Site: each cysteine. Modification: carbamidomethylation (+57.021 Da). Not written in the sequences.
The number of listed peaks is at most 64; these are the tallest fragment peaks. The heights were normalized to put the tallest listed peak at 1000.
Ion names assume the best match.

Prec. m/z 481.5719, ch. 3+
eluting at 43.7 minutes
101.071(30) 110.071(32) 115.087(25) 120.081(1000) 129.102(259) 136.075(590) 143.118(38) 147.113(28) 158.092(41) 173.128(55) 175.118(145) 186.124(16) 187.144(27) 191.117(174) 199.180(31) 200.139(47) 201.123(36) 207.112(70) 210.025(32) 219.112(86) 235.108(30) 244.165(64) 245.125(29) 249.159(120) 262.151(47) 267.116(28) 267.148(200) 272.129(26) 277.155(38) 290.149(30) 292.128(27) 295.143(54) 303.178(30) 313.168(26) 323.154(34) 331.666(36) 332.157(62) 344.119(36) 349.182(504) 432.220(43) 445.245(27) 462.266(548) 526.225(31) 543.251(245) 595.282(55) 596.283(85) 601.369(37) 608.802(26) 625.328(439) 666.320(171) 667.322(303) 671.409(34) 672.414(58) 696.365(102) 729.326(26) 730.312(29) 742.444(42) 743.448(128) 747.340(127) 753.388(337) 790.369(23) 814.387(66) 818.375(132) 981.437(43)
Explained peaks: y1+ +R = 175.118 | y2+ +S = 262.151 | y3+ +S = 349.182 | y4+ +L = 462.266 | y5+ +Y = 625.328 | y5++ = 313.168 | y6+ +A = 696.365 | y7+ +G = 753.388 | b2+ +AK = 200.139 | b6+ = 543.251 | b6++ = 272.129 | b8+ +FG = 747.340 | b9+ +A = 818.375 | b10+ +Y = 981.437 | y1-NH3+ = 158.092 | y2-NH3+ = 245.125 | y3-NH3+ = 332.157 | b3-H2O++ = 120.081 | b6-NH3+ = 526.225 | b8-H2O+ = 729.326 | b8-NH3+ = 730.312 | internal LS-CO = 173.128 | internal KG = 186.124 | internal LS = 201.123 | internal AY-CO = 207.112 | internal AY = 235.108 | internal YL-CO = 249.159 | internal YL = 277.155 | internal GAY = 292.128 | internal GGND = 344.119 | immonium Y = 136.075
Best hit: AKGGNDFGAYLSSR (very strong, 98%)
Modified residues: none
Monoisotopic mass: 1441.6950 Da
Precursor mass error: -0.8 ppm
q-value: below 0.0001
Protein: Uncharacterized protein (RAM_00165, A0A9R0NQ29)
Location: 80-93
Residues whose order the peaks leave open: A1-K2, G3-D6
Likely co-fragmented peptide: AFAAALTAPK (2+, m/z 480.78): y1+ = 147.113 | b2+ = 219.112 | y2+ = 244.165 | b3+ = 290.149 | b5+ = 432.220 | y7+ = 671.409 | y8+ = 742.444

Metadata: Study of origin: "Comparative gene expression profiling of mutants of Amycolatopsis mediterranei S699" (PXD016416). Taxon: Amycolatopsis mediterranei S699. Conditions of this sample: material: cells. Protease: trypsin. The mass spectrometer used for acquisition was Q Exactive.